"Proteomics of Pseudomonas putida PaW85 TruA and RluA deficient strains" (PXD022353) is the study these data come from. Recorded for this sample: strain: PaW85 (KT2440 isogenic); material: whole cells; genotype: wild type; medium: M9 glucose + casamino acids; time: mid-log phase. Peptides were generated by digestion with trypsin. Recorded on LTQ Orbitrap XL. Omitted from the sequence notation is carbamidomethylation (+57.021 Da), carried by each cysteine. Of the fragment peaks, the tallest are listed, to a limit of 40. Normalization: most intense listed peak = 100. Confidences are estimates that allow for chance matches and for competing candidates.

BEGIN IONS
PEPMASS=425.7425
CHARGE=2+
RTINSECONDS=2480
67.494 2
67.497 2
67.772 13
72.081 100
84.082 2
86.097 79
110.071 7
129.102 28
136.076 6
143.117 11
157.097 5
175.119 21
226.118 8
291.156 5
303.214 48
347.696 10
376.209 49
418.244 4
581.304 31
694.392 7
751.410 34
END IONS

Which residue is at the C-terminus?
R, arginine.

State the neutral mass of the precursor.
M = (m/z − 1.00728) × 2 = 849.470 Da.

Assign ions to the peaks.
175.12  y1 +R
303.21  y2 +K
418.24  y3 +D
581.30  y4 +Y
291.16  y4 2+
694.39  y5 +I
347.70  y5 2+
751.41  y6 +G
376.21  y6 2+
157.10  b2 +VG
129.10  a2
72.08  imm V
84.08  imm K-NH3
86.10  imm L/I
136.08  imm Y

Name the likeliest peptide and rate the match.
VGIYDKR
Chance of being right: 0.99

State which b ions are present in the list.
b2.

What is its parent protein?
Arginine/ornithine transport ATP-binding protein AotP (aotP, Q88R51), residues 141 to 147.

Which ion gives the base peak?
m/z 72.081 represents imm V, namely the immonium ion of valine.